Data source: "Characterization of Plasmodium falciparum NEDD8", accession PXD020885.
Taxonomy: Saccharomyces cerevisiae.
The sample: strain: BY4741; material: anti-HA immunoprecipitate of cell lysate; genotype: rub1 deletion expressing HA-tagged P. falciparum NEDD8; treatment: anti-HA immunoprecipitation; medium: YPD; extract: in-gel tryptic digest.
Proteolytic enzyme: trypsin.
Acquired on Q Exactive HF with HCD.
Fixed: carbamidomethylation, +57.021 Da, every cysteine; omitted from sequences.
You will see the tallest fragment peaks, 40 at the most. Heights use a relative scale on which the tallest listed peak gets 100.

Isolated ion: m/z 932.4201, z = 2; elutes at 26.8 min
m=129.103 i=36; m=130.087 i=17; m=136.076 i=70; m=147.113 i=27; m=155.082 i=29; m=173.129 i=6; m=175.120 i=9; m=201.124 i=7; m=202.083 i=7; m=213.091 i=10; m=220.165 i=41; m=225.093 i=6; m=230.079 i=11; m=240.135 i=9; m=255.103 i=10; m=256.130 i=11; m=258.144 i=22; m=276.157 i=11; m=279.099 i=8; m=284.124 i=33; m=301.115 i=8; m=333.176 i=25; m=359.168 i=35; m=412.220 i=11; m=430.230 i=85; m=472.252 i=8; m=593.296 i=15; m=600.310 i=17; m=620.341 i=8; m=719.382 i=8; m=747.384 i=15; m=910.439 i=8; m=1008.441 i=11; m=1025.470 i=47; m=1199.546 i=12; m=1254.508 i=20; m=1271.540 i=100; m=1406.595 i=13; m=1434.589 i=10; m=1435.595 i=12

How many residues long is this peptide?
Peptide length = 15 residues.

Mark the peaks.
y1-H2O: 129.10
y1-NH3: 130.09
immonium Y: 136.08
y1: 147.11
internal-PG: 155.08
y2-H2O: 258.14
y2: 276.16
internal-YD: 279.10
internal-PGE: 284.12
y3: 333.18
b3: 359.17
y4-H2O: 412.22
y4: 430.23
b4: 472.25
y5: 593.30
b5: 600.31
a6: 719.38
b6: 747.38
b7: 910.44
b8-NH3: 1008.44
b8: 1025.47
b10-NH3: 1254.51
b10: 1271.54
b11: 1434.59
b11 M+1: 1435.60

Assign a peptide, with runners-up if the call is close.
  RSDLQFYDMDYPGEK [very high, 99%]

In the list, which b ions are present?
b3, b4, b5, b6, b7, b8, b10 and b11.

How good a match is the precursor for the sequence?
The error is +6.0 ppm relative to the theoretical m/z of 932.4145.